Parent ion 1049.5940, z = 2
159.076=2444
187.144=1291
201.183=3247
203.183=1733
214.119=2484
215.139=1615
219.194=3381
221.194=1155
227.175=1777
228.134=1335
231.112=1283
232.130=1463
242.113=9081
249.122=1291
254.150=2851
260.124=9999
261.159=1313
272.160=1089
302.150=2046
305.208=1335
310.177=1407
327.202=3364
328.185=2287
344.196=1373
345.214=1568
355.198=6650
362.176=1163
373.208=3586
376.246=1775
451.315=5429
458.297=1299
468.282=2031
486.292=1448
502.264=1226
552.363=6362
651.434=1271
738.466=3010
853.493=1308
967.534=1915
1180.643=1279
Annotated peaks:
m/z 159.076: b2+
m/z 187.144: internal-TL-CO
m/z 214.119: internal-NV
m/z 215.139: internal-TL
m/z 227.175: internal-LL
m/z 228.134: internal-IN
m/z 231.112: internal-FT-H2O
m/z 232.130: a3+
m/z 242.113: b3-H2O+
m/z 249.122: internal-FT
m/z 254.150: internal-GTL-H2O
m/z 260.124: b3+
m/z 261.159: internal-LF
m/z 272.160: internal-GTL
m/z 327.202: internal-INV
m/z 345.214: a4+
m/z 355.198: b4-H2O+
m/z 373.208: b4+
m/z 451.315: y1+
m/z 458.297: a5+
m/z 468.282: b5-H2O+
m/z 486.292: b5+
m/z 552.363: y2+
m/z 651.434: y3+
m/z 738.466: y4+
m/z 853.493: y5+
m/z 967.534: y6+
m/z 1180.643: y8+
Suggested sequence: TGTLLFTAINVNDSVTK[+304.2054] - 99%
Mods: an iTRAQ 8-plex tag on K17
Calculated monoisotopic mass: 2097.1624 Da
Mass error: +5.2 ppm
Matched intensity: 78%
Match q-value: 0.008
Protein: Adenosylhomocysteinase (PHATRDRAFT_18319, B7FT14)
Protein's organism: Phaeodactylum tricornutum
Order taken from the database: T1-G2, F6-I9, N10-V11

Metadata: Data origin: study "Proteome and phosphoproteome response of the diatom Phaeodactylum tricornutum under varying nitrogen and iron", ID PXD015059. The sample is from Phaeodactylum tricornutum. Sample details: material: cells. The peptides result from digestion with trypsin. Source instrument: LTQ Orbitrap Velos.